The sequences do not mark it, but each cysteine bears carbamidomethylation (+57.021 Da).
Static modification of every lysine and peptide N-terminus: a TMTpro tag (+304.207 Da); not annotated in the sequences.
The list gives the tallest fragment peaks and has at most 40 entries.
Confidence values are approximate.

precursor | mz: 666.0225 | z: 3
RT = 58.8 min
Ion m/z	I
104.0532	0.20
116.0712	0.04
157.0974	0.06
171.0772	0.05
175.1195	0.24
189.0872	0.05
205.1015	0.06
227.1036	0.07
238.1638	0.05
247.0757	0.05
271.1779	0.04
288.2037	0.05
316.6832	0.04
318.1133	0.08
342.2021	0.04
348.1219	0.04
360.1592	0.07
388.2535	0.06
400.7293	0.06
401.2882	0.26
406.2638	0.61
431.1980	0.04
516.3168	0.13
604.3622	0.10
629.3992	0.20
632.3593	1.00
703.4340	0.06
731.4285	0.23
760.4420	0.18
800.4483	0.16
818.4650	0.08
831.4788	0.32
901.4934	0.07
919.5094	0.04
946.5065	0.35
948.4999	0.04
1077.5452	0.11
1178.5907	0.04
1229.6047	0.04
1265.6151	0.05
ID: TPEVSTMDAMLDLIR [0.99]
Modified residues: only the fixed ones | Elemental formula: C79[13C]7H147N19[15N]2O28S2 | Calculated mass: 1995.0341 Da | Mass error: +5.8 ppm | Cleavages seen: 13 of 14 | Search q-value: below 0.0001 | Source protein: Excitatory amino acid transporter 3 (Slc1a1, P51906) | Residues: 133-147 | Observed mass: 1995.046 Da | Order taken from the database: P2-E3
Marked peaks: imm. M = 104.0532, internal ST-H2O = 171.0772, y1 = 175.1195, internal ST = 189.0872, internal PE = 227.1036, internal MD = 247.0757, y2-NH3 = 271.1779, y2 = 288.2037, internal MDA = 318.1133, internal LDL = 342.2021, internal TMD = 348.1219, internal MLD = 360.1592, y3 = 401.2882, b1 = 406.2638, internal DAML = 431.1980, y4 = 516.3168, a3 = 604.3622, y5 = 629.3992, b3 = 632.3593, a4 = 703.4340, b4 = 731.4285, y6 = 760.4420, b5-H2O = 800.4483, b5 = 818.4650, y7 = 831.4788, b6-H2O = 901.4934, b6 = 919.5094, y8 = 946.5065, y9 = 1077.5452, y10 = 1178.5907

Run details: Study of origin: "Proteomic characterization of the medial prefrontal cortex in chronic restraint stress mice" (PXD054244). Organism: Mus musculus. Sample details: material: medial prefrontal cortex. The digest was prepared with trypsin. The instrument in this experiment was Orbitrap Fusion Lumos.